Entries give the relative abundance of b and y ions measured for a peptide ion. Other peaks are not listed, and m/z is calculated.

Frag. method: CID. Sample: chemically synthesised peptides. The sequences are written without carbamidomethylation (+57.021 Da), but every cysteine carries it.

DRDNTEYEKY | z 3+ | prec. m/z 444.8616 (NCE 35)
> 136.5713:0.03 = b2++
> 182.0812:0.05 = y1
> 301.6301:0.33 = b5++
> 310.1761:0.03 = y2
> 366.1660:0.49 = y5++
> 387.1623:0.01 = b3
> 416.6898:0.05 = y6++
> 501.2052:0.08 = b4
> 512.2043:0.04 = b8++
> 576.2518:0.09 = b9++
> 602.2820:1.00 = y4
> 731.3246:0.14 = y5

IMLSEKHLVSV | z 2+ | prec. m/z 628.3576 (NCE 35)
> 205.1183:0.08 = y2
> 245.1318:0.22 = b2
> 304.1867:0.04 = y3
> 341.7159:0.01 = y6++
> 358.2159:0.05 = b3
> 417.2708:0.05 = y4
> 445.2479:0.08 = b4
> 449.7533:0.04 = y8++
> 476.7679:0.23 = b8++
> 506.2953:0.26 = y9++
> 526.3021:1.00 = b9++
> 554.3297:0.05 = y5
> 569.8181:0.34 = b10++
> 571.8156:0.18 = y10++
> 574.2905:0.07 = b5
> 682.4246:0.12 = y6
> 702.3855:0.03 = b6
> 811.4672:0.05 = y7
> 839.4444:0.03 = b7
> 898.4993:0.22 = y8
> 952.5284:0.16 = b8
> 1011.5833:0.20 = y9
> 1051.5969:0.20 = b9

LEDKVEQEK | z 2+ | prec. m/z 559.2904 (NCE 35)
> 243.1339:0.03 = b2
> 276.1554:0.19 = y2
> 357.6871:0.05 = b6++
> 358.1609:0.03 = b3
> 404.2140:0.09 = y3
> 421.7163:0.06 = b7++
> 438.2271:0.02 = y7++
> 486.2558:1.00 = b4
> 502.7484:0.02 = y8++
> 533.2566:0.15 = y4
> 585.3243:0.13 = b5
> 632.3250:0.66 = y5
> 714.3668:0.26 = b6
> 842.4254:0.69 = b7
> 875.4469:0.03 = y7
> 971.4680:0.22 = b8

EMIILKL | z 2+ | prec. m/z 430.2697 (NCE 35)
> 132.1019:0.06 = y1
> 260.1969:1.00 = y2
> 261.0904:0.17 = b2
> 364.7224:0.09 = b6++
> 365.7484:0.03 = y6++
> 373.2809:0.60 = y3
> 374.1744:0.15 = b3
> 486.3650:0.25 = y4
> 487.2585:0.08 = b4
> 599.4490:0.12 = y5
> 600.3425:0.07 = b5
> 728.4375:0.09 = b6

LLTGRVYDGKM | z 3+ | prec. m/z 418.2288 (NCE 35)
> 227.1754:0.08 = b2
> 335.1747:0.02 = y3
> 402.2423:0.02 = b7++
> 463.2317:0.03 = y8++
> 513.7555:1.00 = y9++
> 552.3140:0.04 = b10++
> 570.2975:0.05 = y10++

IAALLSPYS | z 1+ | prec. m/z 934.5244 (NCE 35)
> 269.1132:0.02 = y2
> 366.1660:0.22 = y3
> 369.2496:0.16 = b4
> 453.1980:0.57 = y4
> 482.3337:0.17 = b5
> 566.2820:0.14 = y5
> 569.3657:0.69 = b6
> 666.4185:0.09 = b7
> 679.3661:0.17 = y6
> 750.4033:0.22 = y7
> 821.4404:0.02 = y8
> 829.4818:1.00 = b8

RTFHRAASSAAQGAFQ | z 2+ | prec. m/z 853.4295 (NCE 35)
> 294.1448:0.07 = y2
> 405.2245:0.06 = b3
> 422.2034:0.02 = y4
> 464.2490:0.02 = b8++
> 507.7650:0.01 = b9++
> 542.2834:0.09 = b4
> 543.2836:0.08 = b10++
> 550.2620:0.07 = y5
> 578.8021:0.10 = b11++
> 582.7914:0.02 = y12++
> 621.2991:0.05 = y6
> 642.8314:0.11 = b12++
> 651.3209:0.02 = y13++
> 671.3422:0.12 = b13++
> 698.3845:0.56 = b5
> 706.8607:0.27 = b14++
> 724.8551:0.03 = y14++
> 769.4216:0.03 = b6
> 775.3790:0.04 = y15++
> 779.3682:0.03 = y8
> 780.3950:1.00 = b15++
> 840.4587:0.04 = b7
> 866.4003:0.01 = y9
> 937.4374:0.01 = y10
> 1008.4745:0.02 = y11
> 1085.5599:0.04 = b10
> 1156.5970:0.03 = b11
> 1164.5756:0.08 = y12
> 1284.6556:0.04 = b12
> 1301.6345:0.09 = y13
> 1448.7029:0.06 = y14
> 1549.7506:0.09 = y15

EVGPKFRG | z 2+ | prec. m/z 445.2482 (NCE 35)
> 302.6819:0.12 = y5++
> 331.1927:1.00 = y6++
> 379.2088:0.19 = y3
> 380.7269:0.94 = y7++
> 407.7321:0.12 = b7++
> 604.3566:0.06 = y5
> 661.3780:0.31 = y6

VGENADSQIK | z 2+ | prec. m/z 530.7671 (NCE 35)
> 157.0972:0.05 = b2
> 260.1969:0.13 = y2
> 286.1397:0.15 = b3
> 388.2554:0.08 = y3
> 400.1827:0.14 = b4
> 452.7222:0.20 = y8++
> 471.2198:0.17 = b5
> 475.2875:0.44 = y4
> 481.2329:0.13 = y9++
> 586.2467:0.16 = b6
> 590.3144:1.00 = y5
> 661.3515:0.50 = y6
> 673.2787:0.01 = b7
> 775.3945:0.76 = y7
> 801.3373:0.06 = b8
> 904.4371:0.21 = y8
> 914.4214:0.18 = b9
> 961.4585:0.41 = y9

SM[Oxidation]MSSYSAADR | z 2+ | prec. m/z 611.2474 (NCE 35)
> 175.1190:0.03 = y1
> 235.0747:0.18 = b2
> 290.1459:0.14 = y2
> 361.1830:0.26 = y3
> 366.1152:0.18 = b3
> 432.2201:0.30 = y4
> 453.1472:0.12 = b4
> 494.2137:0.16 = y9++
> 519.2521:0.75 = y5
> 540.1793:0.15 = b5
> 567.7313:0.08 = y10++
> 682.3155:0.78 = y6
> 703.2426:0.15 = b6
> 769.3475:0.45 = y7
> 790.2746:0.10 = b7
> 856.3795:1.00 = y8
> 861.3117:0.08 = b8
> 932.3488:0.08 = b9
> 987.4200:0.37 = y9
> 1047.3757:0.07 = b10